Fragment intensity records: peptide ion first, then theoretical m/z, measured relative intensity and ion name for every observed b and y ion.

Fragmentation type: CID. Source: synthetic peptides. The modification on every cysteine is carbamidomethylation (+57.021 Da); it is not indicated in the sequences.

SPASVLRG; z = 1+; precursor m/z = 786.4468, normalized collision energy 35
232.140 3 y2
256.129 7 b3
343.161 14 b4
345.224 7 y3
442.230 21 b5
444.293 7 y4
531.325 21 y5
555.314 20 b6
602.362 14 y6
699.415 10 y7
711.415 100 b7

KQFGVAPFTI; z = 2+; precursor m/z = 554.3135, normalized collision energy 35
233.150 22 y2
257.161 3 b2
316.182 6 b6 2+
380.218 7 y3
404.229 7 b3
438.242 3 b8 2+
461.251 4 b4
477.271 100 y4
488.766 63 b9 2+
548.308 74 y5
560.319 45 b5
631.356 92 b6
647.376 2 y6
704.398 3 y7
728.409 1 b7
851.466 7 y8
875.477 35 b8
976.525 12 b9

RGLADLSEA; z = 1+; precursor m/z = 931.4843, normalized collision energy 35
327.214 2 b3
398.251 6 b4
513.278 100 b5
626.362 4 b6
713.394 4 b7
842.437 39 b8

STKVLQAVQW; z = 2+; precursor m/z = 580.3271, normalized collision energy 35
189.087 2 b2
205.097 23 y1
317.182 6 b3
333.156 50 y2
414.253 6 b8 2+
416.250 5 b4
432.224 10 y3
478.282 18 b9 2+
486.287 6 y8 2+
503.261 22 y4
529.334 26 b5
536.811 2 y9 2+
631.320 22 y5
657.393 28 b6
728.430 15 b7
744.404 6 y6
827.499 100 b8
843.472 5 y7
955.557 44 b9
971.567 2 y8

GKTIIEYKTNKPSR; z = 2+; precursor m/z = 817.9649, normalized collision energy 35
287.171 4 b3
359.204 27 y3
400.255 9 b4
467.274 2 b8 2+
487.299 16 y4
497.277 4 y8 2+
513.340 8 b5
561.799 4 y9 2+
601.342 22 y5
618.341 12 y10 2+
642.382 12 b6
674.883 19 y11 2+
687.393 2 b12 2+
702.389 80 y6
725.407 73 y12 2+
730.909 2 b13 2+
789.454 6 y13 2+
805.445 11 b7
830.484 48 y7
933.540 25 b8
993.548 90 y8
1034.588 7 b9
1122.590 100 y9
1148.631 15 b10
1235.674 61 y10
1276.726 27 b11
1348.758 14 y11
1373.779 2 b12
1449.806 5 y12
1460.811 2 b13

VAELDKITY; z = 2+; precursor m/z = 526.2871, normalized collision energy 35
171.113 22 b2
182.081 38 y1
283.129 52 y2
300.155 24 b3
385.226 6 b7 2+
396.213 5 y3
413.239 20 b4
435.750 16 b8 2+
441.234 8 y7 2+
476.753 5 y8 2+
528.266 3 b5
639.335 54 y5
656.361 11 b6
752.419 55 y6
769.445 72 b7
870.493 100 b8
881.461 76 y7
952.499 13 y8

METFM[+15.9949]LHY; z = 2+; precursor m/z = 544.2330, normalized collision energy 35
182.081 20 y1
261.090 25 b2
319.140 20 y2
362.138 5 b3
363.668 4 y5 2+
414.191 4 y6 2+
432.224 12 y3
453.696 100 b7 2+
478.713 8 y7 2+
509.206 3 b4
579.260 7 y4
656.242 2 b5
726.328 11 y5
769.326 6 b6
827.376 65 y6
906.385 22 b7
956.418 13 y7